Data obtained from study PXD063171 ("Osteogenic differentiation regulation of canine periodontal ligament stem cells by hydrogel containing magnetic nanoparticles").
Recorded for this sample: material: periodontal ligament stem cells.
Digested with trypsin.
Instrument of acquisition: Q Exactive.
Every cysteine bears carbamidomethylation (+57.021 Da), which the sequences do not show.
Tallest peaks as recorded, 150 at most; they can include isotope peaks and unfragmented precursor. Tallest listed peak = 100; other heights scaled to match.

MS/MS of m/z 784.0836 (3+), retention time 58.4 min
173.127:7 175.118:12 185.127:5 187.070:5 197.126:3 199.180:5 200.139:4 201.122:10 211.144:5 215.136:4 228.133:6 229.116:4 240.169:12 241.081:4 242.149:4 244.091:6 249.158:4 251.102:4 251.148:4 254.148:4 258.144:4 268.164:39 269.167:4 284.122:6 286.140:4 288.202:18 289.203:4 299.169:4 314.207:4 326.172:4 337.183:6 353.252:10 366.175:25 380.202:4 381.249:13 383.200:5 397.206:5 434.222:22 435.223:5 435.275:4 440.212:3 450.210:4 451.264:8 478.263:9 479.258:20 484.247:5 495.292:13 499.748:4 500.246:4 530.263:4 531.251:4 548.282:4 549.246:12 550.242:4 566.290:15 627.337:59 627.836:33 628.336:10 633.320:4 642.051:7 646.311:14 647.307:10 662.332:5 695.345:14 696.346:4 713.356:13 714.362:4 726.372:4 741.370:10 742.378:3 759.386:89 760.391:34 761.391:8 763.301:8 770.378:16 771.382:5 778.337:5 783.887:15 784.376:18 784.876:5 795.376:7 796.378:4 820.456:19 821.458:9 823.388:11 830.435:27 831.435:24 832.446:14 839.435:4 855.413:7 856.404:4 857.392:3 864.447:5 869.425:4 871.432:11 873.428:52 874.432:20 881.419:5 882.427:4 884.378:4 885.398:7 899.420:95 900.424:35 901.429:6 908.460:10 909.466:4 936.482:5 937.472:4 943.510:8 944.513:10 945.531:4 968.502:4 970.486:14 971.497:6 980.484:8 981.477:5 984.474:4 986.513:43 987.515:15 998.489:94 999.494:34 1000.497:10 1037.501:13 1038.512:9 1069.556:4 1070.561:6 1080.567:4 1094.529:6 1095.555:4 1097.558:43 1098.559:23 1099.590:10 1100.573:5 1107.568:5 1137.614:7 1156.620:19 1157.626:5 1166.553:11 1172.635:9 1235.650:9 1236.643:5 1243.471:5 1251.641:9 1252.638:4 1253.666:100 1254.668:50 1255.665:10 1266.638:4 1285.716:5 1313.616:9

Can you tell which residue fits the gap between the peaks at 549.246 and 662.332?
With a residue mass of 113.084, leucine or isoleucine (L/I) matches the gap of 113.086.

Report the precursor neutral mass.
2349.229 Da, the result of (m/z minus 1.00728) times 3.

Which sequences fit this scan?
IDHLSFGEVVPGIINPLDGTEK - 99%

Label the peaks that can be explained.
mz,ion
187.070,int. GE
197.126,int. VP
200.139,int. IN-28
201.122,a2
211.144,int. PL
228.133,int. IN
229.116,b2
251.148,int. HL
254.148,int. VPG
258.144,y2-18
268.164,int. PGI
269.167,int. PGI isotope
286.140,int. GEV
326.172,int. PLD
366.175,b3
381.249,int. PGII
434.222,y4
435.223,y4 isotope
440.212,int. NPLD
450.210,b8^2+
451.264,a4
479.258,b4
495.292,int. PGIIN
499.748,b9^2+
500.246,b9^2+ isotope
548.282,b5-18
549.246,y5
566.290,b5
627.337,y12^2+
627.836,y12^2+ isotope
628.336,y12^2+ 2nd isotope
662.332,y6
695.345,b6-18
696.346,b6-18 isotope
713.356,b6
714.362,b6 isotope
741.370,y7-18
742.378,y7-18 isotope
759.386,y7
760.391,y7 isotope
761.391,y7 2nd isotope
770.378,b7
771.382,b7 isotope
855.413,y8-18
856.404,y8-17
871.432,a8
873.428,y8
874.432,y8 isotope
881.419,b8-18
882.427,b8-18 isotope
899.420,b8
900.424,b8 isotope
901.429,b8 2nd isotope
936.482,y18^2+
968.502,y9-18
980.484,b9-18
986.513,y9
987.515,y9 isotope
998.489,b9
999.494,b9 isotope
1000.497,b9 2nd isotope
1069.556,a10
1097.558,b10
1098.559,b10 isotope
1099.590,y10
1156.620,y11
1157.626,y11 isotope
1235.650,y12-18
1236.643,y12-18 isotope
1251.641,b12
1252.638,b12 isotope
1253.666,y12
1254.668,y12 isotope
1255.665,y12 2nd isotope

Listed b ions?
b2, b3, b4, b5, b6, b7, b8, b9, b10 and b12.

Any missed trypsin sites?
Missed cleavages: none.

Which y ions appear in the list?
y4, y5, y6, y7, y8, y9, y10, y11, y12 and y18.